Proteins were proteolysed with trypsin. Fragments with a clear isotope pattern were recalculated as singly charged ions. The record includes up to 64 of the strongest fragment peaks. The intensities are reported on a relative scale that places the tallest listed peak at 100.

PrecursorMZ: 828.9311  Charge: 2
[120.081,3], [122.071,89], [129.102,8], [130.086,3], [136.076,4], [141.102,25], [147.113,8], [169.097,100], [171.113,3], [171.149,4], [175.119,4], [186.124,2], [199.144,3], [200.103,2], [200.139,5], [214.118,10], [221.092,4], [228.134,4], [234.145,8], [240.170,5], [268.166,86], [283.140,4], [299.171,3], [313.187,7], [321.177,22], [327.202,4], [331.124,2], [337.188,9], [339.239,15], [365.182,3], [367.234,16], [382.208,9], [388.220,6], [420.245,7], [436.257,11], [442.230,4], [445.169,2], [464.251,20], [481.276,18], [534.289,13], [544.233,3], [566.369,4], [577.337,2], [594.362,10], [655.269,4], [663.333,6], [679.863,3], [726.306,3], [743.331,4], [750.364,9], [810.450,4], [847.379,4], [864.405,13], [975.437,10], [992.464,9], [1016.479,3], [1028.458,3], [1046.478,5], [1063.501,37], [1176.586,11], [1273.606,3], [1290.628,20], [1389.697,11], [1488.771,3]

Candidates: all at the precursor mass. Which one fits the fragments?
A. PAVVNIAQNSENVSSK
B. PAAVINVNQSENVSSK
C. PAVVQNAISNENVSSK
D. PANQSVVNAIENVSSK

Answer: A
The b and y ion matches total 19 for A, 10 for B, 13 for C and 9 for D.

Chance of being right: 99%
Peak identities:
| m/z | ion |
|---|---|
| 169.097 | b2 |
| 268.166 | b3 |
| 1063.501 | y10 |
| 141.102 | a2 |
| 321.177 | y3 |
| 464.251 | b5-NH3 |
| 1290.628 | y12 |
| 481.276 | b5 |
| 367.234 | b4 |
| 339.239 | a4 |
| 864.405 | y8 |
| 534.289 | y5 |
| 1176.586 | y11 |
| 1389.697 | y13 |
| 214.118 | int VN |
| 975.437 | y9-NH3 |
| 594.362 | b6 |
| 750.364 | y7 |
| 992.464 | y9 |
| 234.145 | y2 |
| 129.102 | y1-H2O |
| 147.113 | y1 |
| 313.187 | int VVN |
| 420.245 | y4 |
| 663.333 | y6 |
| 240.170 | a3 |
| 1046.478 | y10-NH3 |
| 200.139 | int NI-CO |
| 171.149 | int VV-CO |
| 228.134 | int NI |
| 327.202 | int VNI |
| 566.369 | a6 |
| 847.379 | y8-NH3 |
| 130.086 | y1-NH3 |
| 199.144 | int VV |
| 1273.606 | y12-NH3 |
| 299.171 | int NIA |
| 171.113 | int AV |
| 1488.771 | y14 |
| 331.124 | int NSE |
| 577.337 | b6-NH3 |
| 200.103 | int AQ |
| 445.169 | int NSEN |
| 186.124 | int VN-CO |